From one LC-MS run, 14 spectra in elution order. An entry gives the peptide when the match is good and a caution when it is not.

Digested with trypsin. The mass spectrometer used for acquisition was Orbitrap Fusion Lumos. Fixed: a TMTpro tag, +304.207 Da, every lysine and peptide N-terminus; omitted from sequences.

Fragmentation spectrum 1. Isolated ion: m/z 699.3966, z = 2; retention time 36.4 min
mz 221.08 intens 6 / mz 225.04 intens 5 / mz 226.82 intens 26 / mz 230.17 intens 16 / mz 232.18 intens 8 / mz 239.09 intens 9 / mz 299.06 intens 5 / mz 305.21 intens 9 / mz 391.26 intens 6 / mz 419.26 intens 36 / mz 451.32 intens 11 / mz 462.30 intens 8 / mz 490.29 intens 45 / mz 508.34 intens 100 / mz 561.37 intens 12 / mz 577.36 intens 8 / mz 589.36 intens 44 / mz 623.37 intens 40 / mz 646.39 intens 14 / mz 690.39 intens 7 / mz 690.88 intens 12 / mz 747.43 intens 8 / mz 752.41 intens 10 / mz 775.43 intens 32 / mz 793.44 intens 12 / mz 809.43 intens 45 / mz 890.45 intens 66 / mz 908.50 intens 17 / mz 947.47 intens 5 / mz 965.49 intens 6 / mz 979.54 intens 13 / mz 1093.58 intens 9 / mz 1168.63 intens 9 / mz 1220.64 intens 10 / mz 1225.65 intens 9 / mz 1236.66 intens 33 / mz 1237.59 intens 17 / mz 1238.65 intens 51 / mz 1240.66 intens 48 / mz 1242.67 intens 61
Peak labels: y1 451.32, y2 508.34, y3 623.37, y5 809.43, y6 908.50, b2 490.29, b3 589.36, b5 775.43, b6 890.45, b7 947.47, a2 462.30, a3 561.37, a5 747.43, precursor-18^2 690.39, precursor-17^2 690.88, intact tag 305.21
Suggested sequence: ANVADDGK
Certainty: 40%
Alternative assignments: none of these (60%)

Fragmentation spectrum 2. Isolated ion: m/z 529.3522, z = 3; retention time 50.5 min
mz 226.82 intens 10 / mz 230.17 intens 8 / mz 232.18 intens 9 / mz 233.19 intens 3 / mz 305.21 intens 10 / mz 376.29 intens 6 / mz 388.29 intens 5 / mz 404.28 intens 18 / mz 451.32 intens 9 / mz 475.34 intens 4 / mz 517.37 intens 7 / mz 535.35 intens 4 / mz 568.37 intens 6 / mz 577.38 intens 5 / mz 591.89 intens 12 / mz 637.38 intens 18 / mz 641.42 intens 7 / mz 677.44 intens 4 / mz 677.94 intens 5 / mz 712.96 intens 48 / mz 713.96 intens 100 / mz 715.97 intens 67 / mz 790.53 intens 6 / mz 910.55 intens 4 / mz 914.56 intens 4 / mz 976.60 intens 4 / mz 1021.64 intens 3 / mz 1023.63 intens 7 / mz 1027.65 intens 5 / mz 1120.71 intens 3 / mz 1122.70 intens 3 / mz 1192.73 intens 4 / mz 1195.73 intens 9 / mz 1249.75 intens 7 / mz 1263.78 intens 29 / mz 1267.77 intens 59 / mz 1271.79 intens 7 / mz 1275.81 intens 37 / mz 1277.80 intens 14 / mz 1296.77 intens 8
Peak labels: none
Suggested sequence: unassigned

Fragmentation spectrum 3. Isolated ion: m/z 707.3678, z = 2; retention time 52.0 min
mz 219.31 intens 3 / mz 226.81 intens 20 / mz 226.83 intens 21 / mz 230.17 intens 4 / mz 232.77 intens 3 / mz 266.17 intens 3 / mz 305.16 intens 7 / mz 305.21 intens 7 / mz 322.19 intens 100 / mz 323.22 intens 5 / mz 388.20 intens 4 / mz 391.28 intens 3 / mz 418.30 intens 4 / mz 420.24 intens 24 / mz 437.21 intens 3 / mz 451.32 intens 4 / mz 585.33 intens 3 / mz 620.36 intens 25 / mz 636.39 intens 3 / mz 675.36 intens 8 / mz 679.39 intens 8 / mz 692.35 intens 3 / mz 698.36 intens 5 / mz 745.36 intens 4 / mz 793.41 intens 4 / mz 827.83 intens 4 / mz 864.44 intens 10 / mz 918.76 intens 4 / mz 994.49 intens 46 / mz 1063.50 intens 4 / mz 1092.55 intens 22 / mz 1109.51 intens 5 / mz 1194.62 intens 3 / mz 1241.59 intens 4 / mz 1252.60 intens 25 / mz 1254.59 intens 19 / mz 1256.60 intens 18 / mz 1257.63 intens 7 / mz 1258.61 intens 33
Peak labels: y2 322.19, y3 437.21, y9 994.49, b1 420.24, b4 692.35, b5 793.41, b6 864.44, b8 1092.55, y2-17 305.16, precursor-18^2 698.36, intact tag 305.21
Suggested sequence: DGNTTAIDFR
Certainty: 90%

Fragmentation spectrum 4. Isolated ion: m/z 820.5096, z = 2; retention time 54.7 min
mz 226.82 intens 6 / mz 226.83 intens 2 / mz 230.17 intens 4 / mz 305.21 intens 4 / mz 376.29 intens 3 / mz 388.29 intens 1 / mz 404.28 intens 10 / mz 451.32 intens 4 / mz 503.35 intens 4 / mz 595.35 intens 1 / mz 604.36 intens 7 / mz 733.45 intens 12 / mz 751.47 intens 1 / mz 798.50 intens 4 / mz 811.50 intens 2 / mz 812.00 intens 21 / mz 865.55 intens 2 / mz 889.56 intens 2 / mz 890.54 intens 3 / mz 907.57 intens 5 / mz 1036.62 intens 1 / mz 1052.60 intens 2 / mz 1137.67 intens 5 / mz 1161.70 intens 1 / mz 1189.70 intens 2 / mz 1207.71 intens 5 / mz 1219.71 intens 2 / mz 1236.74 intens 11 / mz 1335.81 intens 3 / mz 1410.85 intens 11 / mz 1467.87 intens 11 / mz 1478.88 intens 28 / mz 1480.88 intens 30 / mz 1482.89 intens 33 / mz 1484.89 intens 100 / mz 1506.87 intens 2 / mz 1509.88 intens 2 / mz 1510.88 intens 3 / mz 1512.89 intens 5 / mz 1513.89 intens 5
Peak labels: y1 451.32, y4 733.45, y5 889.56, y6 1036.62, y7 1137.67, y8 1236.74, b1 404.28, b2 503.35, b4 751.47, b5 907.57, b8 1189.70, b8^2 595.35, y8-17 1219.71, b5-17 890.54, a1 376.29, a8 1161.70, precursor-18^2 811.50, precursor-17^2 812.00, intact tag 305.21
Suggested sequence: VVTFRPGQK
Certainty: 99%

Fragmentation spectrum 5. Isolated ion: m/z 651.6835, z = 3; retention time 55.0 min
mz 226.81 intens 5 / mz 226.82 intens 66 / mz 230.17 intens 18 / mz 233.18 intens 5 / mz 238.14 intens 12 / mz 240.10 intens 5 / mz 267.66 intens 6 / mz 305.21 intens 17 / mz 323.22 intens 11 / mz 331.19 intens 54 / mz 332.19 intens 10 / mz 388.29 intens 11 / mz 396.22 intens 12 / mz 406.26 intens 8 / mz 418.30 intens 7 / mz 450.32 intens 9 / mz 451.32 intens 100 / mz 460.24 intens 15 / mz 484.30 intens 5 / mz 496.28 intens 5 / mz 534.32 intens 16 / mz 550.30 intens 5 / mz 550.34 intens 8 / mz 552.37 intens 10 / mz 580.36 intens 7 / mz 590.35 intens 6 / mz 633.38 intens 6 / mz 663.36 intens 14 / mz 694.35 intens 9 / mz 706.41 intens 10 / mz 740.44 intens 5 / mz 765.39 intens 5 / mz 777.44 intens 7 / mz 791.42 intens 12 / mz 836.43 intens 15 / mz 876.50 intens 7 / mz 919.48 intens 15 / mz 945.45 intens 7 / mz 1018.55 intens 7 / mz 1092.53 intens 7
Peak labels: y1 451.32, b1 406.26, b3 534.32, b4 663.36, b5 791.42, y11-18^2 765.39, intact tag 305.21
Suggested sequence: TGAEQSVHSDWK
Certainty: 65%
Alternative assignments: none of these (35%)

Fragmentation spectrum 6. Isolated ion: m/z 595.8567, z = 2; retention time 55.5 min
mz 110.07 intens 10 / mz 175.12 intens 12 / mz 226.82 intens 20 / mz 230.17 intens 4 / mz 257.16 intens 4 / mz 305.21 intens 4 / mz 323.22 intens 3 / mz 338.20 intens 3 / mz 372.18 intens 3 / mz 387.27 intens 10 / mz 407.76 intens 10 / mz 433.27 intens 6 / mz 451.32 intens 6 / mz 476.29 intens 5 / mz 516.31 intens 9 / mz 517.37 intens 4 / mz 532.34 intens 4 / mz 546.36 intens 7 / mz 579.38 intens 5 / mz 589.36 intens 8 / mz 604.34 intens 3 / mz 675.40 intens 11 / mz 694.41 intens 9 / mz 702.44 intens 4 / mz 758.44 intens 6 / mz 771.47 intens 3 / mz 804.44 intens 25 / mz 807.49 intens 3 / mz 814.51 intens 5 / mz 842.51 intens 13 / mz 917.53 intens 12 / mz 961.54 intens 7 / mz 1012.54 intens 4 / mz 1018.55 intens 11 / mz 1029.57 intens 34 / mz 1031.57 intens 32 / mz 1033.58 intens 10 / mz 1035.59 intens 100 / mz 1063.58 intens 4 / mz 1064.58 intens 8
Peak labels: y1 175.12, y3 387.27, y4 516.31, y6 758.44, b1 433.27, b2 546.36, b3 675.40, b4 804.44, b5 917.53, y2-17 257.16, int(IEE) 372.18, intact tag 305.21
Suggested sequence: QIEELVR
Certainty: 55%
Alternative assignments: QIEEIVR (35%)

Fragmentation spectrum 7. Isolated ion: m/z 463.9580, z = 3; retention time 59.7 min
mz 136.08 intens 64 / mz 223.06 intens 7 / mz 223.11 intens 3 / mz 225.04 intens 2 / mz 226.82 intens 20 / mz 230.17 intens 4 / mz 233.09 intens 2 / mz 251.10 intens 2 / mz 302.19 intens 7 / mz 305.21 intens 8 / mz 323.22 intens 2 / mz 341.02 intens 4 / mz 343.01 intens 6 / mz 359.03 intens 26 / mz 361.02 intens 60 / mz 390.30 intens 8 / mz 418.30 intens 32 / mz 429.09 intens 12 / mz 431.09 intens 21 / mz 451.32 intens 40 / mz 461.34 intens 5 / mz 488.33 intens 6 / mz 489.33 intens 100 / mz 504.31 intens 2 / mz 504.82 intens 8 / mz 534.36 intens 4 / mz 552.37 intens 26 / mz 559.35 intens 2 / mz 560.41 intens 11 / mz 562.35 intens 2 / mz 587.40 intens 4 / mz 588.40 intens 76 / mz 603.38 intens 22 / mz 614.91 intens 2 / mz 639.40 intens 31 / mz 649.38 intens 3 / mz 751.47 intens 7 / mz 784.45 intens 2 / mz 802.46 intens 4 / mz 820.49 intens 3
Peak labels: y1 451.32, y2 552.37, y3 639.40, y4 802.46, b1 418.30, b2 489.33, b3 588.40, b4 751.47, y2-18 534.36, y4-18 784.45, b5-18 820.49, a1 390.30, a2 461.34, a3 560.41, int(YS-28) 223.11, int(YS-18) 233.09, int(YS) 251.10, Y immonium 136.08, intact tag 305.21
Suggested sequence: LAVYSTK
Certainty: 99%

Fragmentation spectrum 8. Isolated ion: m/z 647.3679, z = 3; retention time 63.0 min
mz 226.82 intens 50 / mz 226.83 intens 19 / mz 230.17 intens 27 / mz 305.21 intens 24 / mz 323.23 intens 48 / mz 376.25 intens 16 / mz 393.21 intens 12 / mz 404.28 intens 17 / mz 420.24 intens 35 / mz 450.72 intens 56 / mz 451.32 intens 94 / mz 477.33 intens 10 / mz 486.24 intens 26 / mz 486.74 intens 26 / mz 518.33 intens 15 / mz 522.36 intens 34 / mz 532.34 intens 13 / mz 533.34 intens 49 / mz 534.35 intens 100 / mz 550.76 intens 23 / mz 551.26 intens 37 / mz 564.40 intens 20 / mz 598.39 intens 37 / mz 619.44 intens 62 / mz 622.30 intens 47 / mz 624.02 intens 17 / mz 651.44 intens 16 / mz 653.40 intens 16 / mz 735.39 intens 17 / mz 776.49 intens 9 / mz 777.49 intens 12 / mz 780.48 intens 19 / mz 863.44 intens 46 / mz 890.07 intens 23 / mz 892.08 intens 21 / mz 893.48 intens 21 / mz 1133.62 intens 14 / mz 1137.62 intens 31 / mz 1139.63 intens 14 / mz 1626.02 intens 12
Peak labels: y1 451.32, y2 564.40, y3 651.44, y4 780.48, b1 420.24, b3 622.30, b4 735.39, b5 863.44, intact tag 305.21
Suggested sequence: DSDIQPTVESLK
Certainty: 95%

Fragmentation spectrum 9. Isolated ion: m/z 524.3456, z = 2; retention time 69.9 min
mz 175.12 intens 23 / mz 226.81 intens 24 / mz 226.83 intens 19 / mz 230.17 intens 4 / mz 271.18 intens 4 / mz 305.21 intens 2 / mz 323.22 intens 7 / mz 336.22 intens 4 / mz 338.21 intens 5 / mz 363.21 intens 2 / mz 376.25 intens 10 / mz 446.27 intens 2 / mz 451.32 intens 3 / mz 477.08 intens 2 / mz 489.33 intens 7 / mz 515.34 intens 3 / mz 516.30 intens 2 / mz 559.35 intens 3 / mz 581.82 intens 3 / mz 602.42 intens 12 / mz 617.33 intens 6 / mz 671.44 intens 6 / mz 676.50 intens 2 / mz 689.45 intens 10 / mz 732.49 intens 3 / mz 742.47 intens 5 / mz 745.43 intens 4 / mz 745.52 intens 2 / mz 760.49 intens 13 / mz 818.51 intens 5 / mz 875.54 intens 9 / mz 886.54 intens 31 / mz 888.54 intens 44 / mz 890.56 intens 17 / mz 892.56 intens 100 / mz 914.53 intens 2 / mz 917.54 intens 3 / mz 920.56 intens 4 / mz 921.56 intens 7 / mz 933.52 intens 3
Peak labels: y1 175.12, y4 446.27, y5 559.35, b1 376.25, b2 489.33, b3 602.42, b4 689.45, b5 760.49, y2-17 271.18, b4-18 671.44, b5-18 742.47, a5 732.49, precursor-18^2 515.34, intact tag 305.21
Suggested sequence: AILSALR
Certainty: 90%

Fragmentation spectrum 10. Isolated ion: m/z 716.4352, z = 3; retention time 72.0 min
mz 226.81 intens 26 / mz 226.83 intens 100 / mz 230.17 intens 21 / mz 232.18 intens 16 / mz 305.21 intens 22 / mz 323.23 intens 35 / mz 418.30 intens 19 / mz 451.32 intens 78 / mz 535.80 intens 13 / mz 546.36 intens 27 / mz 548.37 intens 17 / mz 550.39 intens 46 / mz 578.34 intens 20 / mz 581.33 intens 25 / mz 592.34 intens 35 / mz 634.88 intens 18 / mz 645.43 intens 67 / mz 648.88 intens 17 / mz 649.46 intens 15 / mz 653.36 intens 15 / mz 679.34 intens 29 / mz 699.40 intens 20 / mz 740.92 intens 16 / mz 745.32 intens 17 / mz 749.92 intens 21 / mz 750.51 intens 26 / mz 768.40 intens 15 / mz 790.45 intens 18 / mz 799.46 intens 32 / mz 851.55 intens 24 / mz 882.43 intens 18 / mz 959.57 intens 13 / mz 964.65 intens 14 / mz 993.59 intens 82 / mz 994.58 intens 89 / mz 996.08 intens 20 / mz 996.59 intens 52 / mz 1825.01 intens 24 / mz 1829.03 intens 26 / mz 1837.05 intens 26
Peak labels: y1 451.32, y2 550.39, y3 649.46, y4 750.51, y5 851.55, b8^2 648.88, b9^2 699.40, b10^2 749.92, b11^2 799.46, b10-18^2 740.92, b11-18^2 790.45, intact tag 305.21
Suggested sequence: ELELIRTHTTVVK
Certainty: 45%
Alternative assignments: none of these (55%)

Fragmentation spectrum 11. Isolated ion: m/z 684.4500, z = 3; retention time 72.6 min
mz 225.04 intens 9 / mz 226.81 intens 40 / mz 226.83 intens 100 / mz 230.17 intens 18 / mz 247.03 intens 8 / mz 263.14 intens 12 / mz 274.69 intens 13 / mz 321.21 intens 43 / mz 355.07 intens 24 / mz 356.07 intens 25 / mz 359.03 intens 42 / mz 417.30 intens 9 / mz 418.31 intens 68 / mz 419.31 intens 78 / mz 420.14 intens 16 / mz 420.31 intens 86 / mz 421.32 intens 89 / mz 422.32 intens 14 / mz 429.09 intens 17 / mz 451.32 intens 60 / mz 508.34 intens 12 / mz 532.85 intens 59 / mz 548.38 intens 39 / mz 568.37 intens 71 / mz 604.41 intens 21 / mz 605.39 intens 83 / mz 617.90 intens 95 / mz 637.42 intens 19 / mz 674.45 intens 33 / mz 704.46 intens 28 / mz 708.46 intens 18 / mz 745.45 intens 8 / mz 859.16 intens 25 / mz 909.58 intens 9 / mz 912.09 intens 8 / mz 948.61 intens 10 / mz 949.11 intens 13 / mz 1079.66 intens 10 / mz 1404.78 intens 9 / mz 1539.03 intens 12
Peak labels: y1 451.32, y2 548.38, y2^2 274.69, y3 605.39, y4 704.46, b4^2 532.85, b5^2 568.37, b6^2 617.90, b7^2 674.45
Suggested sequence: KVIDAVIVGPK
Certainty: 90%

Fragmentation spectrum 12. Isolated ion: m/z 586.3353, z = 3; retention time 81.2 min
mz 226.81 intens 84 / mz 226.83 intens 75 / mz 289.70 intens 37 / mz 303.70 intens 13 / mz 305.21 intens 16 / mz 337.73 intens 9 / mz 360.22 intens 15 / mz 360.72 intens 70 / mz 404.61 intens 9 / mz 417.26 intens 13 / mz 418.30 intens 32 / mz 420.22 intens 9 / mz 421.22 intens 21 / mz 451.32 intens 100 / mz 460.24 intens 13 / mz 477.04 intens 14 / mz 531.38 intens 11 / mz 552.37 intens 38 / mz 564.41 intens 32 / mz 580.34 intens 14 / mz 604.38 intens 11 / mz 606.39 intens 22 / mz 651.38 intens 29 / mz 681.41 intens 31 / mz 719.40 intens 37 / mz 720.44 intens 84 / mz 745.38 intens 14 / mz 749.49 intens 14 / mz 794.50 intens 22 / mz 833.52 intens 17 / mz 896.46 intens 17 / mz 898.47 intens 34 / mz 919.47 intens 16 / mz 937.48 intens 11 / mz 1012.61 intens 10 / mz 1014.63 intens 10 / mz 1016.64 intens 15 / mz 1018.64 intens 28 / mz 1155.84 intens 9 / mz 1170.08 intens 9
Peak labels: y1 451.32, y2 564.41, y4 749.49, b1 418.30, b2 604.38, b3 719.40, b5 937.48, b5-18 919.47, intact tag 305.21
Suggested sequence: LWDMSAGQLK
Certainty: 95%

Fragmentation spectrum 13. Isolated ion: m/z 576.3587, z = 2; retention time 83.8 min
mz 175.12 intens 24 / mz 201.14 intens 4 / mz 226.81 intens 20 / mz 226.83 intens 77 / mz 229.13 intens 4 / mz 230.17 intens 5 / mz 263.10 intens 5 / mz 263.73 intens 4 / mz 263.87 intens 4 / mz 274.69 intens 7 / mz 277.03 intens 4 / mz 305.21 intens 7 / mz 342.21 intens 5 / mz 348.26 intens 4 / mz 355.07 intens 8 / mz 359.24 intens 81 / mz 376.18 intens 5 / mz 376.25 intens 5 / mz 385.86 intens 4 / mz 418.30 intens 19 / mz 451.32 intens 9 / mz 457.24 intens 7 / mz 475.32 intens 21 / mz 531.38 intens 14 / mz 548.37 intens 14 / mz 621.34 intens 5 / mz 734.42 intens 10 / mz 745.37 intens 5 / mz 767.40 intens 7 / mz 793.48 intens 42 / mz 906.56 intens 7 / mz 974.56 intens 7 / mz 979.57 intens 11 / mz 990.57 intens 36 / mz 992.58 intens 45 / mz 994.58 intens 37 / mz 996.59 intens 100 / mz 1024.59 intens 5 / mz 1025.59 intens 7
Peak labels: y1 175.12, y3 359.24, y5 621.34, y6 734.42, b1 418.30, b2 531.38, b4 793.48, b5 906.56, y2-17 229.13, y3-17 342.21, y4-17 457.24, int(IFD) 376.18, intact tag 305.21
Suggested sequence: IIFDLAR
Certainty: 70%
Alternative assignments: none of these (30%)

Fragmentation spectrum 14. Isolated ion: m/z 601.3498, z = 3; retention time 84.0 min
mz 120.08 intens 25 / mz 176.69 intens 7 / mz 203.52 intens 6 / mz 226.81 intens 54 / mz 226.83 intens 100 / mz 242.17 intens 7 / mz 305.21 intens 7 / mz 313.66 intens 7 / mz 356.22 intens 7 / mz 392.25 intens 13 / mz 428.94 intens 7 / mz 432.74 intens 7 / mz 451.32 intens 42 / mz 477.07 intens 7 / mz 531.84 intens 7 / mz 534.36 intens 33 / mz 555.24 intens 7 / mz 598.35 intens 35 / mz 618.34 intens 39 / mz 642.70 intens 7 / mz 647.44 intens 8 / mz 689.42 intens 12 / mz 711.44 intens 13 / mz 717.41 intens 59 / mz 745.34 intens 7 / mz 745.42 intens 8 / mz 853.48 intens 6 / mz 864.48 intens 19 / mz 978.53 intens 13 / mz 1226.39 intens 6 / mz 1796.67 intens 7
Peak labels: y1 451.32, y2 598.35, y3 711.44, y3^2 356.22, b1 392.25, b3 618.34, b4 717.41, b5 864.48, b6 978.53, y2-64 534.36, y3-64 647.44, a4 689.42, F immonium 120.08, intact tag 305.21
Suggested sequence: SPEVFNLIM[+15.9949]K
Certainty: 99%